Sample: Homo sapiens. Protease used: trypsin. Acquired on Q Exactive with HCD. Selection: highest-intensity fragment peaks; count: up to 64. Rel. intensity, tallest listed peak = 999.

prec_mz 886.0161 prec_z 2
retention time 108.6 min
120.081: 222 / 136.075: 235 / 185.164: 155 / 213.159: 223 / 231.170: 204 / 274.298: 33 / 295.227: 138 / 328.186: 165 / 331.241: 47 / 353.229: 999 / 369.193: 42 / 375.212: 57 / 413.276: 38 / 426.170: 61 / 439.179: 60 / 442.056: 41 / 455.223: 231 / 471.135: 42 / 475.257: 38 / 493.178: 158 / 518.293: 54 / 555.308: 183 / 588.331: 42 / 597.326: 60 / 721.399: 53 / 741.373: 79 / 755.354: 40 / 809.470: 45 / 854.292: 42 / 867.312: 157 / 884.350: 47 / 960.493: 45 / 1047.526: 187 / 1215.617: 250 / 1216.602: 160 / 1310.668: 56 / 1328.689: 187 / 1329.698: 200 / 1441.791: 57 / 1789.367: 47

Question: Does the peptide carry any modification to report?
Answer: The answer is no.

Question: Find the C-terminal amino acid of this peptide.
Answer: That is valine (V).

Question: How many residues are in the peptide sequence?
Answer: A total of 17 residues.

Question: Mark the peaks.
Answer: 231.17 y2 +LV, 213.16 b2 +IV, 328.19 b3 +D, 588.33 b5 +LF, 960.49 b9, 1047.53 b10 +S, 1215.62 b12 +PA, 1328.69 b13 +I, 1441.79 b14 +L, 1310.67 b13-H2O, 185.16 a2, 120.08 F immonium, 1329.70 b13 iso1

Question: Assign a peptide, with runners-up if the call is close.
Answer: IVDLFSGLDSPAILVLV
Conf.: very strong, 99%

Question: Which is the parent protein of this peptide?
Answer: Corticosteroid-binding globulin (SERPINA6, P08185), residues 182 to 198.

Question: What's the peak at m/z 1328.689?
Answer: The signal at m/z 1328.689 corresponds to b13, namely the first 13 residues (IVDLFSGLDSPAI), charge 1+.